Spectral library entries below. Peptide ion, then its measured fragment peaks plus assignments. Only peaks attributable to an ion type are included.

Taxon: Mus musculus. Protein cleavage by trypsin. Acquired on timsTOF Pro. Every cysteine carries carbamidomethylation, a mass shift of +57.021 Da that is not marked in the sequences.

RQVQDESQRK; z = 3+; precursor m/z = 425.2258
(285.169, 15) "b2"
(314.164, 1) "b5²⁺"
(315.174, 7) "y5-H2O²⁺"
(324.178, 11) "y5²⁺"
(356.238, 16) "a3"
(367.208, 6) "b3-NH3"
(384.236, 42) "b3"
(414.250, 5) "y3-NH3"
(419.550, 9) "parent-NH3³⁺"
(431.270, 13) "y3"
(495.256, 5) "y8²⁺"
(501.272, 12) "y4-NH3"
(512.291, 21) "b4"
(518.305, 66) "y4"
(550.774, 3) "y9-NH3²⁺"
(559.279, 3) "y9²⁺"
(609.310, 2) "b5-H2O"
(610.294, 32) "b5-NH3"
(627.320, 76) "b5"
(629.330, 32) "y5-H2O"
(647.345, 34) "y5"
(728.374, 3) "a6"
(739.333, 8) "b6-NH3"
(744.357, 3) "y6-H2O"
(756.366, 17) "b6"
(762.375, 75) "y6"
(825.382, 2) "b7-H2O"
(872.425, 4) "y7-H2O"
(873.404, 14) "y7-NH3"
(890.437, 11) "y7"
(1127.542, 7) "b9"
(1273.666, 100) "parent"
Probability: 99%